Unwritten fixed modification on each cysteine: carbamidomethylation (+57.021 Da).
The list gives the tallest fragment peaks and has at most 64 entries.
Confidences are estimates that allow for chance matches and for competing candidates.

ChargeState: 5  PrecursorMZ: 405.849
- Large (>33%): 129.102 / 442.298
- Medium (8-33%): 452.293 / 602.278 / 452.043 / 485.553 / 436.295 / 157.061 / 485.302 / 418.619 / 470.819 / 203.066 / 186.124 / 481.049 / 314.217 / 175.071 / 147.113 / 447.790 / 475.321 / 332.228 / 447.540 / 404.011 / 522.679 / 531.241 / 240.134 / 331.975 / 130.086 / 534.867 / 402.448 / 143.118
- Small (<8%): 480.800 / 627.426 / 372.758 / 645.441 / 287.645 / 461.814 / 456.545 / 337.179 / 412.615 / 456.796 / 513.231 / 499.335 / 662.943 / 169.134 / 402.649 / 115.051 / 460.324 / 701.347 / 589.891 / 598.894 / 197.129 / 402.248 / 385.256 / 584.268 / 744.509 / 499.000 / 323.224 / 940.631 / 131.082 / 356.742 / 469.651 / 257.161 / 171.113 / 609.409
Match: SDEKAAVAGKKPVVGKKGKK, probability 99%
Elemental formula: C89H161N27O26; Source protein: Large ribosomal subunit protein uL4 (RPL4, P36578); Residues: 365-384; Measured neutral mass: 2024.209 Da
Annotated peaks: y1 147.113, y3 332.228, y4 460.324, y6 645.441, y6(2+) 323.224, y7 744.509, y7(2+) 372.758, y9 940.631, y9(2+) 470.819, y9(3+) 314.217, y10(2+) 534.867, y12(2+) 627.426, y12(3+) 418.619, y13(2+) 662.943, y13(3+) 442.298, y14(3+) 475.321, y15(3+) 499.000, y16(3+) 522.679, b2 203.066, b5 531.241, b6 602.278, b7 701.347, y1-18 129.102, y1-17 130.086, b5-18 513.231, b6-18 584.268, a2 175.071, precursor-18(5+) 402.248, precursor-17(5+) 402.448, internal AV-28 143.118, internal PV-28 169.134, internal AV 171.113, internal GK 186.124, internal PV 197.129, internal AGK 257.161, internal AGKK 385.256, internal PVVGKK 609.409, precursor-17(5+) M+1 402.649, y15(3+) M+1 499.335

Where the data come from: Material from Homo sapiens was analysed. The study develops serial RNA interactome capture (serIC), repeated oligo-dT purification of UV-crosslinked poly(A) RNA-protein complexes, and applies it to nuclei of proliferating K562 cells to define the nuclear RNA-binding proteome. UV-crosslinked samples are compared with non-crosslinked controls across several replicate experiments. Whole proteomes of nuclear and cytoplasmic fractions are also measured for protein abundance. Sample details: strain: K562; material: cytoplasmic fraction; extract: total protein; method: nanoLC-MS/MS Q Exactive Plus, data-dependent; fraction: unfractionated. Peptides were generated by digestion with trypsin. The method of fragmentation was HCD.